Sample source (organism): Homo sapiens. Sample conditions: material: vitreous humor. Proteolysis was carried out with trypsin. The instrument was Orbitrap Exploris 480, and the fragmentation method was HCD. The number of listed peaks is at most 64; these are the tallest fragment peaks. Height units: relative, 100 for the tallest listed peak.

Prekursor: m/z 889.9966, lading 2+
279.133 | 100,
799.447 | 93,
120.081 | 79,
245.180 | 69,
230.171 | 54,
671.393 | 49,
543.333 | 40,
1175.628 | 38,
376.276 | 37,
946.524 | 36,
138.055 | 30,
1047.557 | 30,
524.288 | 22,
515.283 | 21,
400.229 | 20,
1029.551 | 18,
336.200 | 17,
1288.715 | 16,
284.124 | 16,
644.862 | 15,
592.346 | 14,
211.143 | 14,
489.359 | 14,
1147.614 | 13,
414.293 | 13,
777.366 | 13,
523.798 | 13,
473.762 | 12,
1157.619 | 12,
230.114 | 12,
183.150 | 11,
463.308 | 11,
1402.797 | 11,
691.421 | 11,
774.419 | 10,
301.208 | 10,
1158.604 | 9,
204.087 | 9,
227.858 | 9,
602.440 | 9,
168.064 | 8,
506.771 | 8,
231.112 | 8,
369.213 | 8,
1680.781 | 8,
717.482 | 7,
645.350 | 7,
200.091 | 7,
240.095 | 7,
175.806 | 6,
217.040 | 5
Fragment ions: 279.133 (y2); 301.208 (b1); 414.293 (b2); 543.333 (b3); 671.393 (b4); 799.447 (b5); 946.524 (b6); 1047.557 (b7); 1175.628 (b8); 1288.715 (b9); 1029.551 (b7-H2O); 1157.619 (b8-H2O); 1158.604 (b8-NH3); 230.114 (int. TQ); 120.081 (F immonium); 230.171 (whole tag)
Putative peptide: [+229.1629]-ALEQQFTQLLVPY (99%)
Modifications: a TMT 6/10/11-plex tag on the N-terminus | Formula: C81[13C]4H132N17[15N]O23 | Calculated mass: 1777.9817 Da | Mass error: -1.7 ppm | Backbone bonds with an ion: 10 of 12 | Protein's organism: Homo sapiens | Specificity: one end was not made by the enzyme | Order taken from the database: L10-V11, P12-Y13